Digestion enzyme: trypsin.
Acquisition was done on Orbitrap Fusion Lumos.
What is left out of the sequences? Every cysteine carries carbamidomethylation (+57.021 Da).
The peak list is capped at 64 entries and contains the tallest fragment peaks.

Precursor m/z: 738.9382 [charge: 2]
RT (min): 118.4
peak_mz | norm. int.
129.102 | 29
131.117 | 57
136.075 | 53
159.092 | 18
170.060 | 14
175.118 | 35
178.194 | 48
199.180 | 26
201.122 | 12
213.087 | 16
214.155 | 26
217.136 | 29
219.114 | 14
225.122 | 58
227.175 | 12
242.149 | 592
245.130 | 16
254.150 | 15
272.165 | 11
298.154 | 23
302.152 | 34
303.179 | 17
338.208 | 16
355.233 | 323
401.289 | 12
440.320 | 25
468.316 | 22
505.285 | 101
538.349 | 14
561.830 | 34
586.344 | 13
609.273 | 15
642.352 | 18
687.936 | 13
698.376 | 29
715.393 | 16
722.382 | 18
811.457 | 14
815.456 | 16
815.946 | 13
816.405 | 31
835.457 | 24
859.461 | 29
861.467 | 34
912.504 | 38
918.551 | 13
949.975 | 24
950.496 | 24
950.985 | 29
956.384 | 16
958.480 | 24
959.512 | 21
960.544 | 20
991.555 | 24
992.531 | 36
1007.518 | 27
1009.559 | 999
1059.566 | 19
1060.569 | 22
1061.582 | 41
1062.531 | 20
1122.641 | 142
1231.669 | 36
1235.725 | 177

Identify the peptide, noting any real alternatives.
1. LQIIPTLCHLLR (99%)

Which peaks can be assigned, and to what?
y1 at 175.118 | y3 at 401.289 | y4 at 538.349 | y5 at 698.376 | y6 at 811.457 | y7 at 912.504 | y8 at 1009.559 | y8++ at 505.285 | y9 at 1122.641 | y9++ at 561.830 | y10 at 1235.725 | b2 at 242.149 | b3 at 355.233 | b4 at 468.316 | y8-H2O at 991.555 | y8-NH3 at 992.531 | b2-NH3 at 225.122 | b3-NH3 at 338.208 | b9-NH3 at 1059.566 | a2 at 214.155 | a4 at 440.320 | internal II-CO at 199.180 | internal II at 227.175 | b9-NH3 13C at 1060.569

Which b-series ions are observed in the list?
b2, b3 and b4.